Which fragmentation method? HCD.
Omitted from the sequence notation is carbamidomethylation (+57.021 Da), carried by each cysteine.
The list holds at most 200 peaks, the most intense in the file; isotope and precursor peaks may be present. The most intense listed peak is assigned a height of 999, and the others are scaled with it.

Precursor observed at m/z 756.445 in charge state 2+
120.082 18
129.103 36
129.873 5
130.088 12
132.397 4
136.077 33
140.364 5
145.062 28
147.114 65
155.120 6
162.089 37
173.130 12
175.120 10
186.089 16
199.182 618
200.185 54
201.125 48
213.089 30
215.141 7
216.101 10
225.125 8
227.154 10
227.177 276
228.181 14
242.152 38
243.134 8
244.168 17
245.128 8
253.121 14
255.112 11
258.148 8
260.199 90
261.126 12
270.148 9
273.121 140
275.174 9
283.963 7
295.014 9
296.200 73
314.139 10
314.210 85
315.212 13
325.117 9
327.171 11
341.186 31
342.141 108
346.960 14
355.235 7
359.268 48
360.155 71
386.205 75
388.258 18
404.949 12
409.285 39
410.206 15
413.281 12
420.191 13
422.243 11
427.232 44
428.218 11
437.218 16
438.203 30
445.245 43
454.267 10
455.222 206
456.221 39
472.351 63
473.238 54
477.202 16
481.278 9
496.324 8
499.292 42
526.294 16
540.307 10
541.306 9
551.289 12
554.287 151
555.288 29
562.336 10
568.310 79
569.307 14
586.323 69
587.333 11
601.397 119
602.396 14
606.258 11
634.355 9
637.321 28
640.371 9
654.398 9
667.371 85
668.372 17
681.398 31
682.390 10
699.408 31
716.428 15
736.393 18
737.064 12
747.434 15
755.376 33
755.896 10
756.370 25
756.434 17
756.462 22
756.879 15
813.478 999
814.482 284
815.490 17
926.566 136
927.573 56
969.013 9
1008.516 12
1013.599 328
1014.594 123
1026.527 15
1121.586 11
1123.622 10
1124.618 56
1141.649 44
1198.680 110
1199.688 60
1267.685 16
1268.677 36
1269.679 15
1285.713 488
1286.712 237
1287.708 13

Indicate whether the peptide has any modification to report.
No, there is none to report.

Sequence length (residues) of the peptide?
14 amino acid residues.

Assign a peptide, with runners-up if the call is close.
LISGQSIPDELVIK
Confidence: secure, 99%

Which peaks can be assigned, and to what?
129.103 -> y(1)-18, 130.088 -> y(1)-17, 145.062 -> int. SG, 147.114 -> y(1), 173.130 -> int. IS-28, 186.089 -> int. GQ, 199.182 -> a(2), 200.185 -> a(2) iso1, 201.125 -> int. IS, 213.089 -> int. PD, 215.141 -> int. EL-28, 216.101 -> int. QS, 225.125 -> int. EL-18, 227.177 -> b(2), 228.181 -> b(2) iso1, 243.134 -> int. EL, 255.112 -> int. SGQ-18, 258.148 -> int. ISG, 260.199 -> y(2), 273.121 -> int. SGQ, 296.200 -> b(3)-18, 314.210 -> b(3), 315.212 -> b(3) iso1, 359.268 -> y(3), 360.155 -> int. SGQS, 386.205 -> int. ISGQ, 472.351 -> y(4), 481.278 -> b(5)-18, 499.292 -> b(5), 554.287 -> int. PDELV, 555.288 -> int. PDELV iso1, 568.310 -> b(6)-18, 586.323 -> b(6), 601.397 -> y(5), 602.396 -> y(5) iso1, 634.355 -> y(12)-18(2+), 667.371 -> int. PDELVI, 668.372 -> int. PDELVI iso1, 681.398 -> b(7)-18, 682.390 -> b(7)-17, 699.408 -> b(7), 716.428 -> y(6), 747.434 -> parent-18(2+), 813.478 -> y(7), 814.482 -> y(7) iso1, 815.490 -> y(7) iso2, 926.566 -> y(8), 927.573 -> y(8) iso1, 1013.599 -> y(9), 1014.594 -> y(9) iso1, 1124.618 -> y(10)-17, 1141.649 -> y(10), 1198.680 -> y(11), 1199.688 -> y(11) iso1, 1267.685 -> y(12)-18, 1268.677 -> y(12)-17, 1269.679 -> y(12)-17 iso1, 1285.713 -> y(12), 1286.712 -> y(12) iso1, 1287.708 -> y(12) iso2

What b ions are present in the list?
b2, b3, b5, b6 and b7.

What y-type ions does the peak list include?
y1, y2, y3, y4, y5, y6, y7, y8, y9, y10, y11 and y12.

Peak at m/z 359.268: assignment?
The m/z 359.268 peak is y(3), meaning the last 3 residues (VIK), charge 1+.